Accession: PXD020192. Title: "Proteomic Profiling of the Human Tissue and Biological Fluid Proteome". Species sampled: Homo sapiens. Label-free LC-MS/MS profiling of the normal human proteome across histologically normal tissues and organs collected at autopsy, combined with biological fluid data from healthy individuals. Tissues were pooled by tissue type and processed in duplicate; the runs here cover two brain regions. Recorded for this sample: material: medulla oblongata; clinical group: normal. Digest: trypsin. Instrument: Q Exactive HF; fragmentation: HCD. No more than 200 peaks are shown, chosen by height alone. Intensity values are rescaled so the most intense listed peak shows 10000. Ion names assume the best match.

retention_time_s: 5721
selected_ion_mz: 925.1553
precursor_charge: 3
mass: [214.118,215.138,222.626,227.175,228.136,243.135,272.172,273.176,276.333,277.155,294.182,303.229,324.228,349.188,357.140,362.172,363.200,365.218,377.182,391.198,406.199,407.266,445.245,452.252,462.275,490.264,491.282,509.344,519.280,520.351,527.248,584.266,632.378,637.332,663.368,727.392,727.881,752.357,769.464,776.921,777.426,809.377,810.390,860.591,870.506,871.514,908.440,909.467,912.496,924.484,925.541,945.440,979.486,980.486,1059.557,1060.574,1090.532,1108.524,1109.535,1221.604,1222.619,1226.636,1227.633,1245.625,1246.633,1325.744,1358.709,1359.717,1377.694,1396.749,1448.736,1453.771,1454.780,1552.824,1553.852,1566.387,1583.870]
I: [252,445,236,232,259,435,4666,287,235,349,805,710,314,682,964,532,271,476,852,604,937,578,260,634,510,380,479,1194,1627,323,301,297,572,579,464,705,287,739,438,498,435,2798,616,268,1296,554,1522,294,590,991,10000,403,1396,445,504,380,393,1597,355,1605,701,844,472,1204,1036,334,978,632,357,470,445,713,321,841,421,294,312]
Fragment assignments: 294.182: y2 +FK; 365.218: y3 +A; 452.252: y4 +S; 637.332: y6 +NA; 752.357: y7 +D; 809.377: y8 +G; 908.440: y9 +V; 979.486: y10 +A; 1108.524: y11 +E; 1221.604: y12 +I; 1377.694: y14 +GV; 1448.736: y15 +A; 509.344: b4; 769.464: b6 +PY; 870.506: b7 +T; 1226.636: b11; 663.368: b12²⁺ +V; 1396.749: b13 +A; 1453.771: b14 +G; 727.392: b14²⁺; 1552.824: b15 +V; 776.921: b15²⁺; 277.155: y2-NH3; 1090.532: y11-H2O; 215.138: int. IE-CO; 227.175: int. LL; 228.136: int. VAG; 243.135: int. IE; 324.228: int. PLL; 357.140: int. PGSD; 362.172: int. PYT; 377.182: int. ASAF; 527.248: int. PGSDVA; 777.426: b15²⁺ iso1; 871.514: b7 iso1; 980.486: y10 iso1; 1109.535: y11 iso1; 1227.633: b11 iso1; 1454.780: b14 iso1
Best hit: (+57.02)-KPLLPYTPGSDVAGVIEAVGDNASAFK
Chance of being right: 0.45
Not ruled out: K(+57.02)PLLPYTPGSDVAGVIEAVGDNASAFK - 0.15
Same sequence; the site is what is uncertain.